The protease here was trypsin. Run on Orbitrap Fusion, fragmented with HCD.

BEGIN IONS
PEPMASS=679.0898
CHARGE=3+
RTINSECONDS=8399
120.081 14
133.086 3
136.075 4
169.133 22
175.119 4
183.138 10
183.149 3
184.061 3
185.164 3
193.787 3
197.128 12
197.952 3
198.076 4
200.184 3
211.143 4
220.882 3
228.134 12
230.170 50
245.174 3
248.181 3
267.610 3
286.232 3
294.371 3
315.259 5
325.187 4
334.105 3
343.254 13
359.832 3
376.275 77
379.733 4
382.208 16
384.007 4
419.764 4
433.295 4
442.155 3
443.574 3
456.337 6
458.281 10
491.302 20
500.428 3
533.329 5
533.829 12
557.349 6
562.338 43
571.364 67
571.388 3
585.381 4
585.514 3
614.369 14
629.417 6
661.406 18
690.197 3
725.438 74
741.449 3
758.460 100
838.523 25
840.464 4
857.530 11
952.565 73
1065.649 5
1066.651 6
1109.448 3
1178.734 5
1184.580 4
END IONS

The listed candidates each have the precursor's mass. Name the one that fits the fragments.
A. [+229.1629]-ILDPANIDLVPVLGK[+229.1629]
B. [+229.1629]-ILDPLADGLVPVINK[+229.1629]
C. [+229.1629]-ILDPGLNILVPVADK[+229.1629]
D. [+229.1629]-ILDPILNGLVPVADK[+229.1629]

[+229.1629]-ILDPGLNILVPVADK[+229.1629], listed as C. Looking at matched b and y ions, we get 5 for A, 4 for B, 15 for C and 12 for D.

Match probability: 0.99
Ion assignments: VP-CO internal at 169.13, VP internal at 197.13, LN internal at 228.13, intact tag at 230.17, a1 at 315.26, b1 at 343.25, y1 at 376.28, y5++ at 379.73, PGLN internal at 382.21, b2 at 456.34, y2 at 491.30, y3 at 562.34, b3 at 571.36, y4 at 661.41, b5 at 725.44, y5 at 758.46, b6 at 838.52, y6 at 857.53, b7 at 952.57, b8 at 1065.65, b8 M+1 at 1066.65, b9 at 1178.73